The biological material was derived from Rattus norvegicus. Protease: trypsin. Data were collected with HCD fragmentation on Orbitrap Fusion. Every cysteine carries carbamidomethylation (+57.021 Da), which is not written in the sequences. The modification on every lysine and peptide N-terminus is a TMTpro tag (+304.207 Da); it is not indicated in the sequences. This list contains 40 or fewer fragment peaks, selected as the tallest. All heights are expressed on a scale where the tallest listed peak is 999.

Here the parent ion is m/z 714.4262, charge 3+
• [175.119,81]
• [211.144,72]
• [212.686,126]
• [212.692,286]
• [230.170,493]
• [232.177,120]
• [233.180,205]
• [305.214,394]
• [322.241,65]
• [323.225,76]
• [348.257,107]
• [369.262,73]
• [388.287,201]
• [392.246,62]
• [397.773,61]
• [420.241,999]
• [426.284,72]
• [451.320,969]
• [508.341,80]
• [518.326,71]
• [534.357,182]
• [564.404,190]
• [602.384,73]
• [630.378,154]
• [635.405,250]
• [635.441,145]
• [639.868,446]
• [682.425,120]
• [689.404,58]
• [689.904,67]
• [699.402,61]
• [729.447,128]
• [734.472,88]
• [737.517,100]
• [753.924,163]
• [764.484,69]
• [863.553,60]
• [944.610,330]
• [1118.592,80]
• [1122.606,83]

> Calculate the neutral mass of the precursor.
Computed: 2140.257 Da. Method: (m/z − 1.00728) × 3.

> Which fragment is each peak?
* 305.214 = tag ion
* 369.262 = b1^2
* 397.773 = b2^2
* 426.284 = b3^2
* 451.320 = y1
* 518.326 = b5^2
* 564.404 = y2
* 635.441 = y3
* 639.868 = b8^2
* 689.404 = b9^2
* 689.904 = b9^2 isotope
* 737.517 = b1
* 753.924 = b10^2
* 764.484 = y4
* 863.553 = y5

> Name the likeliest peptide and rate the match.
KGGPSAGDVEAIK
Match confidence: probable, 90%

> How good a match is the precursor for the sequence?
Against the calculated m/z of 714.4297, the error is -4.9 ppm.

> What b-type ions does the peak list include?
b1, b2, b3, b5, b8, b9 and b10.

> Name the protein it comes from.
Small nuclear ribonucleoprotein polypeptide A' (Snrpa1, A0A8I6AMZ5), residues 197 to 209 (not unique: other genes encoding it, 1).